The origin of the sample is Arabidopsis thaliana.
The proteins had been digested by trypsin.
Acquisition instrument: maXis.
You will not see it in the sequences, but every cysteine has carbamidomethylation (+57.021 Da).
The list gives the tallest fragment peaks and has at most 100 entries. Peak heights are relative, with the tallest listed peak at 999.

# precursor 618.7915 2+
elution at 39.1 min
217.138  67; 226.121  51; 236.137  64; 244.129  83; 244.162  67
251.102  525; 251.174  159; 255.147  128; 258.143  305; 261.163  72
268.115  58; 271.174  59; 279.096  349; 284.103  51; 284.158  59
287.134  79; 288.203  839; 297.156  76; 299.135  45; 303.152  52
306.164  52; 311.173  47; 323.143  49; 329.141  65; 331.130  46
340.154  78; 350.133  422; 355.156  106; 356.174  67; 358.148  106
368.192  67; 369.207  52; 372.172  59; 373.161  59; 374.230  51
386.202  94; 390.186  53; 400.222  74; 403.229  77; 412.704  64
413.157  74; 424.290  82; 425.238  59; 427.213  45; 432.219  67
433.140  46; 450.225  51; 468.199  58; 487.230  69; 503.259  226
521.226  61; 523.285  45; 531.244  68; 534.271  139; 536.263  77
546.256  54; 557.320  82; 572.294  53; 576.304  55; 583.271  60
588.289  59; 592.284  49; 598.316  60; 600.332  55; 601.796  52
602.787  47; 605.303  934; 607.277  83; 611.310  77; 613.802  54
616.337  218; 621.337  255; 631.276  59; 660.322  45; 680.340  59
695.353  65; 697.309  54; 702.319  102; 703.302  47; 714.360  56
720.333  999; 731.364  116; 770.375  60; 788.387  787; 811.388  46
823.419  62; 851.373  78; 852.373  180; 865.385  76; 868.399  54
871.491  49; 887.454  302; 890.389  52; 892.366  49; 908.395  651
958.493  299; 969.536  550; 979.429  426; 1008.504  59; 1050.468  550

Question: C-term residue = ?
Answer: Arginine, symbol R.

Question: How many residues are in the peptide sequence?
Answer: The peptide has 12 residues.

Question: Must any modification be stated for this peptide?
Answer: Yes: deamidation on N7.

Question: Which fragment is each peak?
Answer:
* 258.143 = b3
* 271.174 = y2-NH3
* 288.203 = y2
* 311.173 = b4-H2O
* 368.192 = b5-H2O
* 386.202 = b5
* 403.229 = y3
* 433.140 = internal N[Deamidated]AMD
* 534.271 = y4
* 605.303 = y5
* 702.319 = y6-H2O
* 703.302 = b8
* 720.333 = y6
* 851.373 = y7
* 890.389 = y8-H2O
* 908.395 = y8
* 979.429 = y9
* 1050.468 = y10

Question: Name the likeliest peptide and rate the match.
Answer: SVAAGMN[Deamidated]AMDLR
Match probability: 0.99
Close rivals: nothing close

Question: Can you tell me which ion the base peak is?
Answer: Ion y6 is the peak at m/z 720.333: the last 6 residues (NAMDLR), charge 1+.

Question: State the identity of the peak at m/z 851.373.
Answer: That's y7 at m/z 851.373, in other words the last 7 residues (MNAMDLR), charge 1+.

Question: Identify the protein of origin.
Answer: Chaperonin CPN60, mitochondrial (CPN60, P29197), residues 136 to 147; number of other genes with the same peptide: 5.